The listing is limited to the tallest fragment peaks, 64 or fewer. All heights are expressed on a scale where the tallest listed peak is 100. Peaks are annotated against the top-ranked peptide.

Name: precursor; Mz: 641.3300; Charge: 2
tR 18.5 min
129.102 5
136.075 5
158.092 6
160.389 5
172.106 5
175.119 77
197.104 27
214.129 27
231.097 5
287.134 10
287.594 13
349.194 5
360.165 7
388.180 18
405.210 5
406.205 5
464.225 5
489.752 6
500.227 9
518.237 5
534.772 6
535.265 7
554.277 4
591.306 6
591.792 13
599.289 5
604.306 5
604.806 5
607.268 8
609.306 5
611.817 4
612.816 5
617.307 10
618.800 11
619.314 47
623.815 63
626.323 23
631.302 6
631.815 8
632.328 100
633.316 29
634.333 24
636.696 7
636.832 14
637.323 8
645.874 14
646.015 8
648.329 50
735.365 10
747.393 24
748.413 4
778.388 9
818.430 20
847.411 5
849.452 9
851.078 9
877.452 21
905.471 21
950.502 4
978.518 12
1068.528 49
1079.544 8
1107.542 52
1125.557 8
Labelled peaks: y1 = 175.119, y3 = 405.210, y5 = 591.306, y6 = 648.329, y7 = 747.393, y8 = 818.430, y9 = 905.471, y10 = 1068.528, y10(2+) = 534.772, y11(2+) = 612.816, b2 = 214.129, b4 = 464.225, b5 = 535.265, b6 = 634.333, b8 = 778.388, b9 = 877.452, b10 = 978.518, b10(2+) = 489.752, b11 = 1107.542, b11(2+) = 554.277, y1-NH3 = 158.092, y2-NH3 = 287.134, y3-NH3 = 388.180, y6-NH3 = 631.302, y11-NH3(2+) = 604.306, b2-NH3 = 197.104, b3-NH3 = 360.165, b5-NH3 = 518.237, b6-NH3 = 617.307, a3 = 349.194, a9 = 849.452, a10 = 950.502, a11 = 1079.544, prec-H2O(2+) = 632.328, internal TE = 231.097, immonium Y = 136.075, y11-NH3(2+)+i = 604.806
Sequence: GRYSAVGSVTER
ID confidence: very strong
Chemical formula: C53H88N18O19
Precursor error: -1.5 ppm
Matched intensity: 66%
Bonds covered: 11 of 11
Neutral mass: 1280.645 Da
Order not fixed by the main ion series: none

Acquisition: Sample details: run type: standard. Precursor fragmentation: HCD. No biological sample was used; the peptides were synthesised.